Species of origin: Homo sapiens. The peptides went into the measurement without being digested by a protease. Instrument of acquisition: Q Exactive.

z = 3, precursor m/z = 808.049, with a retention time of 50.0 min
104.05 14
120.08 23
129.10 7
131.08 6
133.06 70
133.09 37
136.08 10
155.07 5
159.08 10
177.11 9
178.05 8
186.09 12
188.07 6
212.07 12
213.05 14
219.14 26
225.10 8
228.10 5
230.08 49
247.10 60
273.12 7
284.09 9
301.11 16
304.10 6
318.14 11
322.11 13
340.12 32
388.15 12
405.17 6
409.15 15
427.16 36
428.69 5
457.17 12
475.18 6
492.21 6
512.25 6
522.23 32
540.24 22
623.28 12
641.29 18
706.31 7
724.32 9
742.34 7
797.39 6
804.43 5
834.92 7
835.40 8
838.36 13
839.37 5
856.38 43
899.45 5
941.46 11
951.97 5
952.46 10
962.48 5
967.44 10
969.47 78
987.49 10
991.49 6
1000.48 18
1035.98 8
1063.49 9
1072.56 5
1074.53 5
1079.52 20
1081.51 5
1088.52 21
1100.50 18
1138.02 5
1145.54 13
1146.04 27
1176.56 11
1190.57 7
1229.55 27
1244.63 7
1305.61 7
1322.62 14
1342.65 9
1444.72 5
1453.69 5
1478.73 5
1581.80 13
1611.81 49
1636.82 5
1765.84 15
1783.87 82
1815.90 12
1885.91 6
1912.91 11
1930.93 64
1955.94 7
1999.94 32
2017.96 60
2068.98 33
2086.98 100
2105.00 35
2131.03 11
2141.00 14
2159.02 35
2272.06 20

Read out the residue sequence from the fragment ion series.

Neutral mass 2421.125 Da (precursor m/z 808.049, 3+).

y series (read from the C-terminus; start 19.018, water plus a proton):
y1 133.06: +114.04 = N
y2 247.10: +114.04 = N
y3 318.14: +71.04 = A
y4 405.17: +87.03 = S
y5 492.21: +87.04 = S
y? 1322.62: +830.41 = an unassigned stretch
Delta (MH+ - last y): 1099.51 = an unassigned stretch

Here is the b series, read from the N-terminus and starting from a proton (1.007):
b? 340.12: +339.11 = an unassigned stretch
b? 427.16: +87.04 = S
b? 540.24: +113.08 = L/I
b? 641.29: +101.05 = T
b? 742.34: +101.05 = T
b? 856.38: +114.04 = N
b? 969.47: +113.09 = L/I
b? 1100.50: +131.03 = M
b? 1229.55: +129.05 = E
b? 1611.81: +382.26 = an unassigned stretch
b? 1783.87: +172.06 = a gap that could be D + G
b? 1930.93: +147.06 = F
b? 2017.96: +87.03 = S
b? 2105.00: +87.04 = S
Beyond the last b ion, up to the whole peptide (MH+, less water): 299.12 = an unassigned stretch

Reading, N- to C-terminus: [gap 339.11]SLTTNLME[gap 382.26][gap 172.06]FSSANN (unresolved stretches are given as masses). Read L as L or I.

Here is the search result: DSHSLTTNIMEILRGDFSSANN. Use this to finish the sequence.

- DSH: calculated 339.118, observed 339.11
- ILR: calculated 382.269, observed 382.26
- GD: calculated 172.048, observed 172.06
Its calculated mass is 2421.123 Da, and the precursor gives 2421.125.

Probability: 99%
Peaks accounted for: 133.06 (y1); 247.10 (y2); 318.14 (y3); 405.17 (y4); 492.21 (y5); 1322.62 (y12); 340.12 (b3); 427.16 (b4); 540.24 (b5); 641.29 (b6); 742.34 (b7); 856.38 (b8); 428.69 (b8^2); 969.47 (b9); 1100.50 (b10); 1229.55 (b11); 1611.81 (b14); 834.92 (b15^2); 1783.87 (b16); 1930.93 (b17); 2017.96 (b18); 2105.00 (b19); 1088.52 (b20^2); 1145.54 (b21^2); 230.08 (y2-NH3); 301.11 (y3-NH3); 388.15 (y4-NH3); 475.18 (y5-NH3); 1063.49 (y10-NH3); 1176.56 (y11-NH3); 1305.61 (y12-NH3); 322.11 (b3-H2O); 409.15 (b4-H2O); 522.23 (b5-H2O); 623.28 (b6-H2O); 724.32 (b7-H2O); 1765.84 (b16-H2O); 1912.91 (b17-H2O); 1999.94 (b18-H2O); 1000.48 (b18-H2O^2); 2086.98 (b19-H2O); 2159.02 (b20-NH3); 1079.52 (b20-H2O^2); 2272.06 (b21-H2O); 512.25 (a5); 941.46 (a9); 131.08 (internal SA-CO); 159.08 (internal SA); 186.09 (internal AN); 225.10 (internal SH); 273.12 (internal SAN); 104.05 (immonium M); 120.08 (immonium F)